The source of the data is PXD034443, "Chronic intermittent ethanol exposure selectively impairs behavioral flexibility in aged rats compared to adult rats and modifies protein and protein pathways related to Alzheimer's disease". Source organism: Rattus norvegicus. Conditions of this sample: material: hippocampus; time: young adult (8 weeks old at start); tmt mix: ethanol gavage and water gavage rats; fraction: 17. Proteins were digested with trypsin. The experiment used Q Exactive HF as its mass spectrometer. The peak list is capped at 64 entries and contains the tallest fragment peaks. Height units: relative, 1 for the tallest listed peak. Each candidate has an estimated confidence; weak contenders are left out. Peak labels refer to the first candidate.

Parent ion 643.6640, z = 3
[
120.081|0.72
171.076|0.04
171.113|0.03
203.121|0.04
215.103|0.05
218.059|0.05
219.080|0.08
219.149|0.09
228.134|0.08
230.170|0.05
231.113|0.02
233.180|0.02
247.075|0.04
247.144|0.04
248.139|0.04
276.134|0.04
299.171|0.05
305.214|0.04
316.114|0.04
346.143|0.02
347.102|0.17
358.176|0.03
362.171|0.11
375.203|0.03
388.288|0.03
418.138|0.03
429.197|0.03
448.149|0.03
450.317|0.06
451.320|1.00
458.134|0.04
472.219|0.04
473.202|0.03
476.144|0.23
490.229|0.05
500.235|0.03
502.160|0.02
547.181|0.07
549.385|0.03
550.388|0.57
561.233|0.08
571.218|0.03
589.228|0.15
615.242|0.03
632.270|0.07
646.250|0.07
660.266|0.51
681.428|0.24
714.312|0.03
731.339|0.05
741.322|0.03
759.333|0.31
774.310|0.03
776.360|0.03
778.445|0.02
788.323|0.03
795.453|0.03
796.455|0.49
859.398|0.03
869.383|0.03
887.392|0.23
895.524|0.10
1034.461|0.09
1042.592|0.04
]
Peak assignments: y1 +K(+304.21) at 451.320 | y2 +V at 550.388 | y3 +M at 681.428 | y4 +D at 796.455 | y5 +V at 895.524 | y6 +F at 1042.592 | b2 +C(+57.02)G at 218.059 | b3 +E at 347.102 | b4 +E at 476.144 | b5 +I at 589.228 | b6 +A at 660.266 | b7 +V at 759.333 | b8 +Q at 887.392 | b9 +F at 1034.461 | y4-H2O at 778.445 | b4-H2O at 458.134 | b5-H2O at 571.218 | b7-H2O at 741.322 | b8-H2O at 869.383 | a4 at 448.149 | a5 at 561.233 | a6 at 632.270 | a7 at 731.339 | a8 at 859.398 | int. AV at 171.113 | int. VD at 215.103 | int. DM-CO at 219.080 | int. FV-CO at 219.149 | int. VQ at 228.134 | int. DM at 247.075 | int. FV at 247.144 | int. QF-CO at 248.139 | int. QF at 276.134 | int. AVQ at 299.171 | int. GEE at 316.114 | int. VDM at 346.143 | int. FVD at 362.171 | int. VQF at 375.203 | int. GEEI at 429.197 | int. QFVD at 490.229 | Imm-F at 120.081 | cleaved tag at 305.214
First choice: C(+57.02)GEEIAVQFVDMVK(+304.21)
P(correct): 99%
Share of listed intensity explained: 89%; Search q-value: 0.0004; Protein match: D-3-phosphoglycerate dehydrogenase (Phgdh, O08651); Protein's organism: Rattus norvegicus; Measured neutral mass: 1927.970 Da